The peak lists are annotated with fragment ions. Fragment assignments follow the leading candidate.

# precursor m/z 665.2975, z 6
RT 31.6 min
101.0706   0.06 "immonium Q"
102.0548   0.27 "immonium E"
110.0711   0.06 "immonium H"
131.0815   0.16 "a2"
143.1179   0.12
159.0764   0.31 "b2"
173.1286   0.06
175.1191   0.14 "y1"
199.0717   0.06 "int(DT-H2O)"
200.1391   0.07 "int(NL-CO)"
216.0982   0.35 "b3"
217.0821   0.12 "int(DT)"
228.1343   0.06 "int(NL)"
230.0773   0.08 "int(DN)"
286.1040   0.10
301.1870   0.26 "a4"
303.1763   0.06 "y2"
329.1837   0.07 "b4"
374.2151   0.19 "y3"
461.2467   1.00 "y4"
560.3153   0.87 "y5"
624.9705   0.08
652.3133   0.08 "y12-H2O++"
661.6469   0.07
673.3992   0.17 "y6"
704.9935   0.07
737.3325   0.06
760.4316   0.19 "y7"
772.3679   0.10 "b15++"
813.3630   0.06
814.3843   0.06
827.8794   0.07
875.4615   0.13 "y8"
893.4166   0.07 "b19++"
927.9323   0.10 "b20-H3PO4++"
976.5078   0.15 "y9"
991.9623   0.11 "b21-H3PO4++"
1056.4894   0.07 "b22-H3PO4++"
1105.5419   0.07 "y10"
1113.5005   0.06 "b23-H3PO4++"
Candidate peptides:
- TGGIGDSRPPSFHPHAGGGS[Phospho]QENLDNDTETDSLVSAQR (0.75)
- TGGIGDS[Phospho]RPPSFHPHAGGGSQENLDNDTETDSLVSAQR (0.10)
- TGGIGDSRPPS[Phospho]FHPHAGGGSQENLDNDTETDSLVSAQR (0.10)
Localization is not certain.
Protein match: Segment polarity protein dishevelled homolog DVL-3 (DVL3, Q92997)
Location: 106-143
Observed mass: 3985.741 Da

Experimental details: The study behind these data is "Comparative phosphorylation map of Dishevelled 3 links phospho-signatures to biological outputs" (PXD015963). Origin (species): Homo sapiens. Conditions of this sample: strain: HEK293T; material: cells, anti-FLAG immunoprecipitate (DVL3 gel band); genotype: FLAG-DVL3 overexpression; treatment: NEK2 co-expression; extract: unenriched digest. Cleavage enzyme: trypsin. How were the spectra acquired? On LTQ Orbitrap Elite, using HCD.